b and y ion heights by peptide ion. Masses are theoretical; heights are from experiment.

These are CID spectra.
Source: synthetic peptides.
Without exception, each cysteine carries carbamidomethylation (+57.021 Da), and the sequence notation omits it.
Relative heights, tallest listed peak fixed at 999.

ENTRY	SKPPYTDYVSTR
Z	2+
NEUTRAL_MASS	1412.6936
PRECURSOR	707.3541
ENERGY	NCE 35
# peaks
551.264 | 10 "y9++"; 599.791 | 999 "y10++"; 625.330 | 20 "y5"; 1101.521 | 30 "y9";
1198.574 | 80 "y10"
$$$$

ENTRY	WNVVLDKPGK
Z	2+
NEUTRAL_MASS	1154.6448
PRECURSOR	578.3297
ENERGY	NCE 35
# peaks
301.187 | 796 "y3"; 400.198 | 453 "b3"; 428.269 | 62 "y8++"; 429.282 | 343 "y4";
485.290 | 125 "y9++"; 499.266 | 156 "b4"; 505.277 | 31 "b9++"; 544.309 | 265 "y5";
612.350 | 78 "b5"; 657.393 | 578 "y6"; 727.377 | 234 "b6"; 756.461 | 999 "y7";
855.472 | 640 "b7"; 952.525 | 31 "b8"; 969.573 | 62 "y9"; 1009.547 | 47 "b9"
$$$$

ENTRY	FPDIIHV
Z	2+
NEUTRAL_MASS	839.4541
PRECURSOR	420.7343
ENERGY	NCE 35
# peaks
245.128 | 130 "b2"; 255.145 | 60 "y2"; 347.200 | 999 "y6++"; 360.155 | 40 "b3";
362.195 | 400 "b6++"; 368.229 | 60 "y3"; 473.239 | 30 "b4"; 481.313 | 40 "y4";
586.324 | 50 "b5"; 596.340 | 370 "y5"; 693.393 | 260 "y6"; 723.382 | 70 "b6"
$$$$

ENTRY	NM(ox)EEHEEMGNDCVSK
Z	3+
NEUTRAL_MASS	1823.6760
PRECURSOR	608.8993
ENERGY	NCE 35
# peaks
234.145 | 95 "y2"; 262.086 | 127 "b2"; 329.118 | 32 "b5++"; 333.213 | 32 "y3";
361.661 | 48 "y6++"; 390.171 | 95 "y7++"; 391.128 | 32 "b3"; 393.640 | 63 "b6++";
455.691 | 174 "y8++"; 458.161 | 254 "b7++"; 493.244 | 206 "y4"; 520.171 | 79 "b4";
523.681 | 190 "b8++"; 552.192 | 159 "b9++"; 584.734 | 95 "y10++"; 653.264 | 143 "y11++";
657.230 | 79 "b5"; 666.727 | 79 "b11++"; 717.785 | 190 "y12++"; 722.314 | 254 "y6";
746.742 | 63 "b12++"; 779.335 | 729 "y7"; 782.306 | 999 "y13++"; 786.272 | 32 "b6";
796.277 | 79 "b13++"; 839.793 | 79 "b14++"; 855.824 | 206 "y14++"; 910.376 | 285 "y8";
915.315 | 238 "b7"; 1039.418 | 48 "y9"; 1046.355 | 48 "b8"
$$$$

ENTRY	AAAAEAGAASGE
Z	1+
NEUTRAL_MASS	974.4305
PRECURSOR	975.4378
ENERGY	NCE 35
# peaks
414.198 | 40 "b5"; 485.235 | 90 "b6"; 491.210 | 110 "y6"; 542.257 | 200 "b7";
562.247 | 180 "y7"; 613.294 | 739 "b8"; 684.331 | 999 "b9"; 691.289 | 120 "y8";
762.326 | 80 "y9"; 771.363 | 759 "b10"; 828.385 | 380 "b11"; 833.364 | 120 "y10";
904.401 | 20 "y11"
$$$$

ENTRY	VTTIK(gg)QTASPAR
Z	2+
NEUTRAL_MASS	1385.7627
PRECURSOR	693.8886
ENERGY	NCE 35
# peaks
246.156 | 10 "y2"; 302.171 | 30 "b3"; 343.209 | 799 "y3"; 415.255 | 60 "b4";
430.241 | 999 "y4"; 486.765 | 330 "y8++"; 501.278 | 390 "y5"; 522.788 | 20 "b9++";
543.307 | 420 "y9++"; 593.831 | 969 "y10++"; 602.326 | 519 "y6"; 644.354 | 220 "y11++";
657.393 | 390 "b5"; 730.384 | 779 "y7"; 785.452 | 190 "b6"; 886.499 | 160 "b7";
957.536 | 529 "b8"; 972.522 | 669 "y8"; 1044.568 | 509 "b9"; 1085.606 | 90 "y9";
1186.654 | 60 "y10"; 1212.658 | 90 "b11"
$$$$

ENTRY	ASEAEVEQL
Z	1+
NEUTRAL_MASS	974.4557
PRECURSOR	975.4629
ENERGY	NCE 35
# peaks
288.119 | 20 "b3"; 359.156 | 10 "b4"; 389.203 | 30 "y3"; 488.271 | 150 "y4";
587.267 | 430 "b6"; 617.314 | 70 "y5"; 688.351 | 90 "y6"; 716.310 | 549 "b7";
817.394 | 40 "y7"; 844.368 | 999 "b8"; 904.426 | 10 "y8"
$$$$

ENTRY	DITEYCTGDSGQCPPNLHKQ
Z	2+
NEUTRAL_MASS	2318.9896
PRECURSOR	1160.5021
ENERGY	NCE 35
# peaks
412.230 | 60 "y3"; 459.209 | 10 "b4"; 525.314 | 20 "y4"; 622.272 | 70 "b5";
633.306 | 10 "y11++"; 639.357 | 20 "y5"; 719.331 | 30 "y13++"; 736.410 | 60 "y6";
769.854 | 20 "y14++"; 782.303 | 60 "b6"; 833.463 | 999 "y7"; 849.870 | 80 "y15++";
883.350 | 50 "b7"; 931.401 | 220 "y16++"; 940.372 | 40 "b8"; 993.493 | 250 "y8";
995.923 | 60 "y17++"; 1023.420 | 10 "b18++"; 1046.447 | 180 "y18++"; 1055.399 | 140 "b9";
1087.468 | 80 "b19++"; 1102.989 | 340 "y19++"; 1121.552 | 30 "y9"; 1142.431 | 370 "b10"
$$$$

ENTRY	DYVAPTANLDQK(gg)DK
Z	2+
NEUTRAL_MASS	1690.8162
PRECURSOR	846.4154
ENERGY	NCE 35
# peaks
279.098 | 140 "b2"; 378.166 | 260 "b3"; 449.203 | 160 "b4"; 504.278 | 30 "y3";
573.791 | 10 "y9++"; 622.318 | 609 "y10++"; 632.336 | 90 "y4"; 657.836 | 749 "y11++";
707.370 | 170 "y12++"; 718.341 | 50 "b7"; 747.363 | 130 "y5"; 788.902 | 150 "y13++";
832.384 | 10 "b8"; 860.447 | 50 "y6"; 945.468 | 30 "b9"; 974.490 | 190 "y7";
1045.527 | 70 "y8"; 1060.495 | 30 "b10"; 1146.575 | 50 "y9"; 1188.553 | 20 "b11";
1243.628 | 999 "y10"; 1314.665 | 170 "y11"; 1430.691 | 20 "b12"; 1545.718 | 30 "b13"
$$$$